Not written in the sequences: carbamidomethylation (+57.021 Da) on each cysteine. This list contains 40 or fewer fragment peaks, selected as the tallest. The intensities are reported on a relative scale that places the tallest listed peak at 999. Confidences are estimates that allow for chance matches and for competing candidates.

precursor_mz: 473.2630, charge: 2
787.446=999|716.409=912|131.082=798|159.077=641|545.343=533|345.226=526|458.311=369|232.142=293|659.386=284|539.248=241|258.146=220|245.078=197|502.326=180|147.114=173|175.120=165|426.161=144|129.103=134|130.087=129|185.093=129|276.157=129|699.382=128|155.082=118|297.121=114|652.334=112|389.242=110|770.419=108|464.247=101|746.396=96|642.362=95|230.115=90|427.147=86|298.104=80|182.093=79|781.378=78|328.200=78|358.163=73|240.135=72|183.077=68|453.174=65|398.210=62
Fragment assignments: y1 +R (175.120) | y2 +G (232.142) | y3 +L (345.226) | y4 +I (458.311) | y5 +S (545.343) | y6 +N (659.386) | y7 +G (716.409) | y8 +A (787.446) | b2 +SA (159.077) | b3 +A (230.115) | y3-17 (328.200) | y6-17 (642.362) | y7-17 (699.382) | y8-17 (770.419) | a2 (131.082)
Hits: {"SAAGNSILGR": 0.99}
PTMs: none
Monoisotopic mass: 944.5039 Da
Backbone bonds with an ion: 8 of 9
From protein: GTPase IMAP family member 8 (GIMAP8, Q8ND71)
Position in protein: 261-270
Residues the ladder does not order: S1-A2

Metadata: organism=Homo sapiens. Protease: trypsin. Fragmentation used: HCD.